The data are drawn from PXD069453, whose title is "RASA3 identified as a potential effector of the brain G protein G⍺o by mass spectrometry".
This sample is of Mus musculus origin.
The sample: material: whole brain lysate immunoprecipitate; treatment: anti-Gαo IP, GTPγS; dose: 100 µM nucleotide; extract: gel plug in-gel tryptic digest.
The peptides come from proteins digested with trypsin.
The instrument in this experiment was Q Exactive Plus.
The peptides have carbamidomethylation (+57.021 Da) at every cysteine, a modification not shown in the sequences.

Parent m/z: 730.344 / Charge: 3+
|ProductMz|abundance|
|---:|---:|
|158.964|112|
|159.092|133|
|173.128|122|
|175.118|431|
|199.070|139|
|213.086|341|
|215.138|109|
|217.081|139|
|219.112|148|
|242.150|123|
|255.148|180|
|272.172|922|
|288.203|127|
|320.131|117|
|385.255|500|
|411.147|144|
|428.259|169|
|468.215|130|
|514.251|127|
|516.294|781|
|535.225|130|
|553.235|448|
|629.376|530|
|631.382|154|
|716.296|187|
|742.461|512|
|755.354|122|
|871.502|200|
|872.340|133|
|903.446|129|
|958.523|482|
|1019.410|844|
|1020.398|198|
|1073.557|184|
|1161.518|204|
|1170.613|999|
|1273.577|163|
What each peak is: 175.118: y1; 272.172: y2; 385.255: y3; 516.294: y4; 629.376: y5; 742.461: y6; 871.502: y7; 958.523: y8; 1073.557: y9; 1170.613: y10; 553.235: b5; 716.296: b6; 1019.410: b9; 255.148: y2-NH3; 320.131: b3-H2O; 535.225: b5-H2O; 872.340: b8-H2O; 199.070: int ES-H2O; 213.086: int PD; 217.081: int ES
Candidate peptides:
#1 HAESQYSSEPDSELLMLPR 99%
PTMs: none
Chemical formula: C93H145N25O34S
Cleavages seen: 12 of 18
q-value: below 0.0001
Observed mass: 2188.010 Da